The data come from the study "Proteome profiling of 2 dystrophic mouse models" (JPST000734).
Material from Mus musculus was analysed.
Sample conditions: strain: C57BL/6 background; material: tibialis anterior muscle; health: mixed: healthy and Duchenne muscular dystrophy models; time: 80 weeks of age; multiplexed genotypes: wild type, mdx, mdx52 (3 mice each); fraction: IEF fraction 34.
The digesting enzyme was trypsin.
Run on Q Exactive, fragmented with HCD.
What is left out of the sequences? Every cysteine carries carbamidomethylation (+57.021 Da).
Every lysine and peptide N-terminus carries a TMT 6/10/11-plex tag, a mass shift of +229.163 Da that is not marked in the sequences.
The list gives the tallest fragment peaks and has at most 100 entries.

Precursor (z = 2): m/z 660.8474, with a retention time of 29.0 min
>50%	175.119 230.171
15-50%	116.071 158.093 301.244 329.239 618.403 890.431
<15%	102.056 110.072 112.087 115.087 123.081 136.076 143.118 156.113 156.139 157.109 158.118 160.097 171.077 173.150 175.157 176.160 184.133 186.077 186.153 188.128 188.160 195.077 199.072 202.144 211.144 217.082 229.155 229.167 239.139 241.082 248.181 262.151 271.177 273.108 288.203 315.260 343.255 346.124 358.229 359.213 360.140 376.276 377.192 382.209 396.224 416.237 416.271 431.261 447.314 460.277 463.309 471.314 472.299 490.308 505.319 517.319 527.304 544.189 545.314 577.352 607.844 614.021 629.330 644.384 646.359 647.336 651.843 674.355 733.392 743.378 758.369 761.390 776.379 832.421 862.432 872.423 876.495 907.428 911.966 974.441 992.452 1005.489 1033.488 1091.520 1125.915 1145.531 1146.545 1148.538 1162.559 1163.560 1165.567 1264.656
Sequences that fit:
#1 VSEESEE(+14.02)LR - 90%
Calculated mass: 1319.6772 Da | Intensity explained: 59% | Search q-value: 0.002 | Protein: Titin (Ttn, A2ASS6) | Measured neutral mass: 1319.680 Da | Order not shown by the fragments: none
Annotation: 230.171 (tag ion) | 175.119 (y1) | 890.431 (b6) | 301.244 (a1) | 329.239 (b1) | 158.093 (y1-NH3) | 992.452 (y8) | 431.261 (y3) | 674.355 (b4) | 761.390 (b5) | 1033.488 (b7) | 647.336 (y5) | 545.314 (b3) | 102.056 (E immonium) | 776.379 (y6) | 271.177 (y2-NH3) | 862.432 (a6) | 288.203 (y2) | 872.423 (b6-H2O) | 112.087 (R-NH3 immonium) | 646.359 (a4) | 743.378 (b5-H2O) | 416.271 (b2) | 360.140 (internal SEE(+14.02)) | 517.319 (a3) | 733.392 (a5) | 346.124 (internal SEE) | 651.843 (prec-H2O 2+) | 527.304 (b3-H2O) | 157.109 (y1-H2O) | 758.369 (y6-H2O) | 974.441 (y8-H2O) | 1005.489 (a7) | 629.330 (y5-H2O)